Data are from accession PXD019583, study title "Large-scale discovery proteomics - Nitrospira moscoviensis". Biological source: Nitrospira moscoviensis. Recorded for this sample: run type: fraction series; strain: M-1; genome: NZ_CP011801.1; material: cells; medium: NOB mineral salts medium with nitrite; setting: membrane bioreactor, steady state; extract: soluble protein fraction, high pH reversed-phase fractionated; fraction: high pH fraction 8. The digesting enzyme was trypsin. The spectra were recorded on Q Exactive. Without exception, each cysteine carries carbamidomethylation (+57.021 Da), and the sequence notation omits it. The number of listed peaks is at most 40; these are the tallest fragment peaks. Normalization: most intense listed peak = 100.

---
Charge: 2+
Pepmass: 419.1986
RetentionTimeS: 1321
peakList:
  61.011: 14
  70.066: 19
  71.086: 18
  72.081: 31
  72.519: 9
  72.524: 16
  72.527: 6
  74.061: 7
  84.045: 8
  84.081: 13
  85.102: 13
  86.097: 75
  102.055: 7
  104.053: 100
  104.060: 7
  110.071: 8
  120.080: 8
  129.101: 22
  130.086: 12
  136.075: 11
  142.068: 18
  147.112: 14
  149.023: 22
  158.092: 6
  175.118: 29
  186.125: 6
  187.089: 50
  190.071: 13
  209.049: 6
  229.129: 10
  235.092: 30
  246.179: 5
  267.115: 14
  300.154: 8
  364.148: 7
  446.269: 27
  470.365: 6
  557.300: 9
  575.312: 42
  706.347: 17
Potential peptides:
1. MMESIAR (confidence 0.99)
Monoisotopic mass: 836.3884 Da
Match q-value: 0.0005
Protein: DNA polymerase I (polA, A0A0K2GIU7)
Precursor neutral mass: 836.383 Da
Assigned peaks:
104.053  imm(M)
86.097  imm(L/I)
575.312  y5
235.092  a2
175.118  y1
446.269  y4
706.347  y6
229.129  y2-NH3
557.300  y5-H2O
84.045  imm(E-H2O)
102.055  imm(E)
158.092  y1-NH3